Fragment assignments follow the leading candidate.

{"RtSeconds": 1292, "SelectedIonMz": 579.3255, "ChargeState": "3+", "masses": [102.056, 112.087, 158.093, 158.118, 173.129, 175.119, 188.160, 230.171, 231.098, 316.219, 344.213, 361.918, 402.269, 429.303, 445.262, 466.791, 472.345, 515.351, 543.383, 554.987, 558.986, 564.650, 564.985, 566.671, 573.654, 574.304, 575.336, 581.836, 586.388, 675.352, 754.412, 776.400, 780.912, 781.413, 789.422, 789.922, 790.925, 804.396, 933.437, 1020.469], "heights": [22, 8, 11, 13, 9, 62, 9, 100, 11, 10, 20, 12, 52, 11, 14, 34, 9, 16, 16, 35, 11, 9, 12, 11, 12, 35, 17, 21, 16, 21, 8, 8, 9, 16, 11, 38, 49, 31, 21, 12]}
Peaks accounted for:
m/z 102.056: E immonium
m/z 112.087: R-NH3 immonium
m/z 158.093: y1-NH3
m/z 175.119: y1
m/z 230.171: tag ion
m/z 231.098: internal TE
m/z 316.219: a1
m/z 344.213: b1
m/z 402.269: y5(2+)
m/z 429.303: internal AK(+229.16)
m/z 445.262: b2
m/z 466.791: y6(2+)
m/z 515.351: y2-NH3
m/z 573.654: precursor-NH3(3+)
m/z 574.304: b3
m/z 581.836: y8(2+)
m/z 586.388: y3-NH3
m/z 675.352: b4
m/z 776.400: a5
m/z 804.396: b5
m/z 933.437: b6
m/z 1020.469: b7
Peptide call: (+229.16)-NTETEESLAK(+229.16)R
Conf.: 0.99
Elemental formula: C67[13C]8H128N18[15N]2O26; Precursor error: +1.7 ppm; Intensity explained: 65%; Protein match: Guanylate kinase (Guk1, Q64520); Order not shown by the fragments: L8-K10

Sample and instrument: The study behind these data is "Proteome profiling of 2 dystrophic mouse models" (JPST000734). Sampled organism(s): Mus musculus. Experimental condition: strain: C57BL/6 background; material: tibialis anterior muscle; health: mixed: healthy and Duchenne muscular dystrophy models; time: 16 weeks of age; multiplexed genotypes: wild type, mdx, mdx52 (3 mice each); fraction: IEF fraction 71. Digestion was done with trypsin. MS2 spectra: HCD, acquired on Q Exactive.